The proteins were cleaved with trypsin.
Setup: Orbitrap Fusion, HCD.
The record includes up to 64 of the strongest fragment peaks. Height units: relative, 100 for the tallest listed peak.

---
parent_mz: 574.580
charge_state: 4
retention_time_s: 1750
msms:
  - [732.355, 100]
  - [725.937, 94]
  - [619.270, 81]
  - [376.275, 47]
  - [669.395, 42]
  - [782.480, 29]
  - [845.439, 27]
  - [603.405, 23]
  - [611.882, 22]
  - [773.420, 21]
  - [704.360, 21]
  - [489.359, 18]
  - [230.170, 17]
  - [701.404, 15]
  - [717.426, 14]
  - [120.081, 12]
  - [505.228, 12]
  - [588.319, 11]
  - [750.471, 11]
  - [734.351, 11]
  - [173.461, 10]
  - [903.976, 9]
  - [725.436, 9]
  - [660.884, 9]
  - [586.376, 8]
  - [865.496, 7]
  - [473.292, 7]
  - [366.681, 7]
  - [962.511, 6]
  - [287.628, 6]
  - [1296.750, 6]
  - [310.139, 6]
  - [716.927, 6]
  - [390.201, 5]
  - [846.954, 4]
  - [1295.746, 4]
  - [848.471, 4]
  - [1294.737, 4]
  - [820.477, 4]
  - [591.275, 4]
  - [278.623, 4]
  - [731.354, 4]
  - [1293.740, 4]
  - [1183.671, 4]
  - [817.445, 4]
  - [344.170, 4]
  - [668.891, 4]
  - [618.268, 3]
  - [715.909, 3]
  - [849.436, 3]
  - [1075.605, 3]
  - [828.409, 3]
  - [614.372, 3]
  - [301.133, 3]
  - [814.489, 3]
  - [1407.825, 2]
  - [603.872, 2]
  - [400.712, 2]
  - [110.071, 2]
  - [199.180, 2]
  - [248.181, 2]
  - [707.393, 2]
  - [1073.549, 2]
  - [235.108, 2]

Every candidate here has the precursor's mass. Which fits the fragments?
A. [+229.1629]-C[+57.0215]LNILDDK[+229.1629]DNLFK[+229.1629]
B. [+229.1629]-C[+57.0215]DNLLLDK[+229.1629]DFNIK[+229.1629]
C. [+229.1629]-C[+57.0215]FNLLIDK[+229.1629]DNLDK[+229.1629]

B
Count of matched b and y ions: 9 for A, 19 for B and 2 for C.

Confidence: secure
Identified fragments:
ion	m/z
imm F	120.08
whole tag	230.17
y1	376.28
b1	390.20
DK[+229.1629] internal	473.29
y2	489.36
b2	505.23
y3-17	586.38
DK[+229.1629]D internal	588.32
a3	591.28
y3	603.41
y6^2	611.88
b3	619.27
y7-17^2	660.88
y7^2	669.40
LDK[+229.1629]D internal	701.40
a4	704.36
b8-17^2	707.39
b8^2	715.91
y8-18^2	716.93
y8-17^2	717.43
y8^2	725.94
b4	732.36
y4	750.47
b9^2	773.42
y9^2	782.48
a5	817.45
b5-17	828.41
b5	845.44
b10^2	846.95
y5-17	848.47
y5	865.50
b11^2	903.98
b7	1073.55